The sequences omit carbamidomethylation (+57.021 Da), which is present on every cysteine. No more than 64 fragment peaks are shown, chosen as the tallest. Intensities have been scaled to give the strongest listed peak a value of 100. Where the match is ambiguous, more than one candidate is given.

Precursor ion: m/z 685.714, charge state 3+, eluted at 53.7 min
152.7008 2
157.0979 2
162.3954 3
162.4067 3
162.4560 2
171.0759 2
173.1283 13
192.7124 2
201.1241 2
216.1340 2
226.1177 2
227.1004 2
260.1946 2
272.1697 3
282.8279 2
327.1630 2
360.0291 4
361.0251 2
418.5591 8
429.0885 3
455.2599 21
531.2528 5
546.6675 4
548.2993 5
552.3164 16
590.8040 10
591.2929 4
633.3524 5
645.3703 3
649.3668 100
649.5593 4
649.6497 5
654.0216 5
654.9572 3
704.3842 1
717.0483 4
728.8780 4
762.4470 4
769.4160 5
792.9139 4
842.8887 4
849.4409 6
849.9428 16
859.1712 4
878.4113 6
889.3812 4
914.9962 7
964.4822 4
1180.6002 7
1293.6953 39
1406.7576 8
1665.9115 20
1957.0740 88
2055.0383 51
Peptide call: DKPRPQSSGGLGLLPPPPGGK
How sure: 90%
Molecular formula: C91H151N27O27
Explained intensity: 39%
Cleavages seen: 5 of 20
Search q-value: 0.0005
From protein: Adaptin ear-binding coat-associated protein 1 (necap1, A0A6P6RJK6)
Position in protein: 169-189
Precursor neutral mass: 2054.120 Da
Order not shown by the fragments: D1-G12, P17-K21
Annotation: 649.3668 y7+, 1293.6953 b13+, 455.2599 y5+, 552.3164 y6+, 590.8040 b12++, 1406.7576 b14+, 1180.6002 b12+, 762.4470 y8+, 226.1177 b2-H2O+, 227.1004 b2-NH3+, 216.1340 a2+, 704.3842 b6-H2O+

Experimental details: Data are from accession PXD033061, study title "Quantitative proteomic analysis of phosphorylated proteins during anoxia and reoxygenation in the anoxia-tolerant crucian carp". The origin of the sample is Carassius carassius. Recorded for this sample: material: brain; extract: phosphopeptides (TiO2 enrichment). Proteins were digested with trypsin. Recorded on Q Exactive.